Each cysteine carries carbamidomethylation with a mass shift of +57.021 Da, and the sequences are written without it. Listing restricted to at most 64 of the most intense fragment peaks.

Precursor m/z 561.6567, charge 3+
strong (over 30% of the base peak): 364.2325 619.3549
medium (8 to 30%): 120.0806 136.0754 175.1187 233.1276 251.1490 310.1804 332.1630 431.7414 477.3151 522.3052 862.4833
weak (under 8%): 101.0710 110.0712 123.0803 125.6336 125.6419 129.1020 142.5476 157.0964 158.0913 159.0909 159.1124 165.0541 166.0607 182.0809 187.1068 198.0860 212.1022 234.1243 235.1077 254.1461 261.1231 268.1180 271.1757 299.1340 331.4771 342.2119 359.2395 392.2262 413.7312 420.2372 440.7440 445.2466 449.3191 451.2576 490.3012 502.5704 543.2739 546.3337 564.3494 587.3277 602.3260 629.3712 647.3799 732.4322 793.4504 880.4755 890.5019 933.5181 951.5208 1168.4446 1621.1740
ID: IHLISTQSAIPYALR (confidence 99%)
PTMs: none | Chemical formula: C77H127N21O21 | Theoretical neutral mass: 1681.9515 Da | Error: -1.9 ppm | Intensity explained: 71% | Backbone bonds with an ion: 11 of 14 | Source protein: Fibrinogen gamma chain (FGG, P02679) | Location: 259-273 | Order taken from the database: I1-H2, T6-Q7, A13-L14
What each peak is: 101.07 Q immonium | 110.07 H immonium | 136.08 Y immonium | 158.09 y1-NH3 | 175.12 y1 | 233.13 PY-CO internal | 235.11 YA internal | 251.15 b2 | 261.12 PY internal | 271.18 y2-NH3 | 310.18 y5^2 | 342.21 y3-NH3 | 359.24 y3 | 364.23 b3 | 431.74 b8-H2O^2 | 440.74 b8^2 | 449.32 a4 | 477.32 b4 | 522.31 y4 | 546.33 b5-H2O | 564.35 b5 | 602.33 y5-NH3 | 619.35 y5 | 647.38 b6-H2O | 732.43 y6 | 793.45 b7 | 862.48 b8-H2O | 880.48 b8 | 890.50 y8 | 933.52 b9-H2O | 951.52 b9

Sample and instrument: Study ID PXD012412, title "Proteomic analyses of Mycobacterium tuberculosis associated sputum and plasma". The study's record names Mycobacterium tuberculosis and Homo sapiens. Recorded for this sample: extract: FASP tryptic digest. The digest was prepared with trypsin. Fragmentation was carried out by HCD, with Q Exactive as the instrument.